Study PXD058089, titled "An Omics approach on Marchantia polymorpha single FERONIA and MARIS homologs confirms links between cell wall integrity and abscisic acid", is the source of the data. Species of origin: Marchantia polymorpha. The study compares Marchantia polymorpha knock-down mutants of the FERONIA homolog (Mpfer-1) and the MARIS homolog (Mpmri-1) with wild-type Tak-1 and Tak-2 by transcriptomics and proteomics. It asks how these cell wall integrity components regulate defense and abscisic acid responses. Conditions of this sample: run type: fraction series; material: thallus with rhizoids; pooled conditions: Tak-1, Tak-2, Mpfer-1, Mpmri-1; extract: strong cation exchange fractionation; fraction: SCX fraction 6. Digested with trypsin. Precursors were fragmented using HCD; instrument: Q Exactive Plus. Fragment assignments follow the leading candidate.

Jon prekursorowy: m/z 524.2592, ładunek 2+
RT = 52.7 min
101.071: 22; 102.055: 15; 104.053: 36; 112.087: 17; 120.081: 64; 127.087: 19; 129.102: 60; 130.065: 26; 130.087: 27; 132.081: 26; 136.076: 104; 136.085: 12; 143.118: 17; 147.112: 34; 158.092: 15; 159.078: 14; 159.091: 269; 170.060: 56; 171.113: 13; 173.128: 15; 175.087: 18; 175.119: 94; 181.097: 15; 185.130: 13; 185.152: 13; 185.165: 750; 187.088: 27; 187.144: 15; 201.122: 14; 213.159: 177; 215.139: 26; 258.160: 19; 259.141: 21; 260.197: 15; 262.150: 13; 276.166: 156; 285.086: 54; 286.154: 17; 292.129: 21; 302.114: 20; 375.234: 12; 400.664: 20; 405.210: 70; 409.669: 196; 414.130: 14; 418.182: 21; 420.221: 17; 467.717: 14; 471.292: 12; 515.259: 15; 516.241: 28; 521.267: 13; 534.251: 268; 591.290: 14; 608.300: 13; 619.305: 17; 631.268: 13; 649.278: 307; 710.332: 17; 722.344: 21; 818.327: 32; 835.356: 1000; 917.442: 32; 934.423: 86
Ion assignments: y1 +R = 175.119 | y2 +T = 276.166 | y3 +E = 405.210 | y4 +E = 534.251 | y5 +D = 649.278 | y6 +W = 835.356 | y6++ = 418.182 | y7 +V = 934.423 | y7++ = 467.717 | b2 +LV = 213.159 | y1-NH3 = 158.092 | y2-NH3 = 259.141 | y4-H2O = 516.241 | y5-H2O = 631.268 | y6-NH3 = 818.327 | y6-NH3++ = 409.669 | a2 = 185.165 | precursor-H2O++ = 515.259 | internal VW-CO = 258.160 | internal VW = 286.154 | internal WD = 302.114 | Imm-E = 102.055 | Imm-R-NH3 = 112.087 | Imm-W = 159.091
Proposed peptide: LVWDEETR (almost certain, 99%)
PTMs: none
Formula: C46H70N12O16
Precursor error: +0.5 ppm
Backbone bonds with an ion: 7 of 7
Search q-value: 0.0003
Precursor neutral mass: 1046.504 Da
Residues the ladder does not order: none